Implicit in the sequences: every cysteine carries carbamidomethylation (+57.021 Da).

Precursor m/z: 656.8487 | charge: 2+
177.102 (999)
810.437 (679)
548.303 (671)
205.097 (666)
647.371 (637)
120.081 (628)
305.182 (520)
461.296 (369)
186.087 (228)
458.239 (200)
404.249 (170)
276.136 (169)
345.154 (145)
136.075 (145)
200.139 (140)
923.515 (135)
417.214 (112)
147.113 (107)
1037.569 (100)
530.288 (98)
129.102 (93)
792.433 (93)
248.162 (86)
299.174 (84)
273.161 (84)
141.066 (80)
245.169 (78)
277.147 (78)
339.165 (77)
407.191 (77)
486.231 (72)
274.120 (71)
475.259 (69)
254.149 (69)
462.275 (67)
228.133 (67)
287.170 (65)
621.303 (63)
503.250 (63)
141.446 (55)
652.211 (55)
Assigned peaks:
147.113 → y1
248.162 → y2
305.182 → y3
404.249 → y4
548.303 → y6
647.371 → y7
810.437 → y8
923.515 → y9
1037.569 → y10
205.097 → b2
276.136 → b3
129.102 → y1-H2O
287.170 → y3-H2O
530.288 → y6-H2O
486.231 → b5-NH3
177.102 → a2
186.087 → int AN
200.139 → int NL-CO
228.133 → int NL
407.191 → int YVSG
120.081 → F immonium
136.075 → Y immonium
Potential peptides:
1. GFANLYVSGVGTK - 99%
Elemental formula: C60H93N15O18; Calculated mass: 1311.6823 Da; Explained intensity: 77%; Protein: Xaa-Pro dipeptidyl-peptidase (pepX, Q04L26); Position in protein: 281-293; Organism: Streptococcus pneumoniae; Precursor neutral mass: 1311.683 Da

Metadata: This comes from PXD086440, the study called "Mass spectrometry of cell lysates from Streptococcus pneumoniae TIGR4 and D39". Organisms in this study: Streptococcus pneumoniae TIGR4 and Streptococcus pneumoniae D39. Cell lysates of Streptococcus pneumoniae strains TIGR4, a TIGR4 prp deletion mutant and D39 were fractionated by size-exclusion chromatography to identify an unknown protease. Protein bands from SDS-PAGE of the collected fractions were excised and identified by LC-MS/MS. Proteolysis was carried out with trypsin. The measurements were made on Q Exactive HF.